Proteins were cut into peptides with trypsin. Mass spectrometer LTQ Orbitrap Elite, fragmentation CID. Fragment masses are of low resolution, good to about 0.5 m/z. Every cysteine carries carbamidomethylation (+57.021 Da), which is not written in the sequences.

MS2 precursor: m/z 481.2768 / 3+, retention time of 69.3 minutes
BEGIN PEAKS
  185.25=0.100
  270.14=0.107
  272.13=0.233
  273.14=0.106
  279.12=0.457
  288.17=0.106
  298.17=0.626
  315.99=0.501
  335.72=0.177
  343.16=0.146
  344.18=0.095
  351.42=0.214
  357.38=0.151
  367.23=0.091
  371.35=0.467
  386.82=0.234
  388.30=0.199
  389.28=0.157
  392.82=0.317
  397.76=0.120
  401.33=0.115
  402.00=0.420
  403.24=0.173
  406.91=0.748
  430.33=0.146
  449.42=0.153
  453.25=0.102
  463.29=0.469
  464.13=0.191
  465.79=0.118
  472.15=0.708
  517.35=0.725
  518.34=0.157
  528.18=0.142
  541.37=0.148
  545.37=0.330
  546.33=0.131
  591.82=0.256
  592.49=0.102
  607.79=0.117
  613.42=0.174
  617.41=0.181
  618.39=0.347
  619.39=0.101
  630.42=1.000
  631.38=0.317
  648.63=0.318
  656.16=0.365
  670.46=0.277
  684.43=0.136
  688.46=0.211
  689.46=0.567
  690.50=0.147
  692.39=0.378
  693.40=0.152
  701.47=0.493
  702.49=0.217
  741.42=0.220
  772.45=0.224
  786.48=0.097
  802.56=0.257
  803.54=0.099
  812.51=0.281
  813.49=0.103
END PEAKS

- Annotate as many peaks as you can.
  388.30: y3, 517.35: y4, 630.42: y5, 701.47: y6, 351.42: y6(2+), 772.45: y7, 386.82: y7(2+), 591.82: y11(2+), 656.16: y12(2+), 541.37: b5, 670.46: b6, 335.72: b6(2+), 741.42: b7, 371.35: b7(2+), 812.51: b8, 406.91: b8(2+), 463.29: b9(2+), 648.63: b12(2+), 613.42: y5-NH3, 453.25: b4-NH3, 518.34: y4 M+1, 631.38: y5 M+1, 702.49: y6 M+1, 813.49: b8 M+1

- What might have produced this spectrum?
  #1 MKPLAEAAIELQK - 99%